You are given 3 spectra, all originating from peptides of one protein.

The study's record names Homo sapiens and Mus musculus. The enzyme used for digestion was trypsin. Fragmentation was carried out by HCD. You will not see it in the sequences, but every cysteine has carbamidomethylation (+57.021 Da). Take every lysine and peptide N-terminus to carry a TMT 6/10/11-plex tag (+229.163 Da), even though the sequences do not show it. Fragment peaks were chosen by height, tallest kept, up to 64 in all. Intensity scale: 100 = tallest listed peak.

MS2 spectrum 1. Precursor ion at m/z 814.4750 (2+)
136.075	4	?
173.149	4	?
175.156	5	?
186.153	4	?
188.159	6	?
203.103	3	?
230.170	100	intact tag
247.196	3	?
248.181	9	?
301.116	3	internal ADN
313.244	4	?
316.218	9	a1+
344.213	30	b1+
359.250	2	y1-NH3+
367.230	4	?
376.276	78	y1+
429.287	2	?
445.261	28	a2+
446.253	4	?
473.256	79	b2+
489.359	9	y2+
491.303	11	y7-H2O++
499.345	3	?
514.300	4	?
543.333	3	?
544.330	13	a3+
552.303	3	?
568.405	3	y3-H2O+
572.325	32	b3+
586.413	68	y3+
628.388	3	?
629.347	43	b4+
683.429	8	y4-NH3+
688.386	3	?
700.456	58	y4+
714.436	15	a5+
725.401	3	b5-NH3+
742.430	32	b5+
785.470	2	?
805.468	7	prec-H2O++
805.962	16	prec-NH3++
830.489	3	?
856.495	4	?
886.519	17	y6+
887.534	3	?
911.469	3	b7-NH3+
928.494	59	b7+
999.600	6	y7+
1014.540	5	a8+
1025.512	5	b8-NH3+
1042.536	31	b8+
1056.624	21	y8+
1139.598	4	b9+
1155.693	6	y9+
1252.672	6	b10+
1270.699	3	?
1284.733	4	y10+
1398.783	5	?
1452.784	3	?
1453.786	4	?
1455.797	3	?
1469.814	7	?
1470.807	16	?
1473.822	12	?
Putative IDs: {"NEVGLADNPLK": "firm, 99%"}

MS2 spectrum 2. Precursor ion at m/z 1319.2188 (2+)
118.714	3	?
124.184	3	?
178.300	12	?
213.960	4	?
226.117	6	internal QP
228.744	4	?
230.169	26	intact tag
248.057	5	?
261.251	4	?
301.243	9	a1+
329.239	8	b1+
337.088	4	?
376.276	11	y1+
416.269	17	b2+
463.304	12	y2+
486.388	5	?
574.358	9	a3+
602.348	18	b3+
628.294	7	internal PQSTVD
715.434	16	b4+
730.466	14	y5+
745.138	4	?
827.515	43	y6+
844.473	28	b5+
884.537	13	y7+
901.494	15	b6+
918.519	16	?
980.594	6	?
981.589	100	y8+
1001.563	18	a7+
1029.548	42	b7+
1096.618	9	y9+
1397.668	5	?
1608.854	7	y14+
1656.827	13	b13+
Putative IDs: {"VSWLEGQPQSTVDPGPPGLSK": "firm, 99%"}

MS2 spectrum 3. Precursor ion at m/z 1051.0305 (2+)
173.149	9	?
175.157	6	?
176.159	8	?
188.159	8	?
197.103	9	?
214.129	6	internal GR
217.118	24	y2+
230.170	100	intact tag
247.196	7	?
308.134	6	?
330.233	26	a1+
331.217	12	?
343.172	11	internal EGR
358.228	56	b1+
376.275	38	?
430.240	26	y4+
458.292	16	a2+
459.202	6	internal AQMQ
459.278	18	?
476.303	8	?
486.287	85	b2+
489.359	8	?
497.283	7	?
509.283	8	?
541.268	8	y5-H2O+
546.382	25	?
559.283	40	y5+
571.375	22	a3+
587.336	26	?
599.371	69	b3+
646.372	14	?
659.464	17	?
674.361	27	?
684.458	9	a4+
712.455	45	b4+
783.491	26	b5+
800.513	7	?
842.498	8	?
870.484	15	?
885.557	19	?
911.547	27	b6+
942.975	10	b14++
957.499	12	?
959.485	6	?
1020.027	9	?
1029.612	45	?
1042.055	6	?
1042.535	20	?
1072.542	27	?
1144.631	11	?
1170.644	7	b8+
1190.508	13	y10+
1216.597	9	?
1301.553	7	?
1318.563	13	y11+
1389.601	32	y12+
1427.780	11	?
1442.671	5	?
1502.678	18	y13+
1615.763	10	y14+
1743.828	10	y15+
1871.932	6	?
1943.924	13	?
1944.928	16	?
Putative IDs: {"QQLIAQMQQEDEGRPT": "firm, 99%"}

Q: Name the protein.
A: DnaJ homolog subfamily C member 17 (Dnajc17, Q91WT4, Mus musculus).

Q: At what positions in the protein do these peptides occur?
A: NEVGLADNPLK (233-243), VSWLEGQPQSTVDPGPPGLSK (244-264), QQLIAQMQQEDEGRPT (288-303).

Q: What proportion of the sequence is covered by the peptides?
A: Sequence coverage: 48/303 residues, 16%.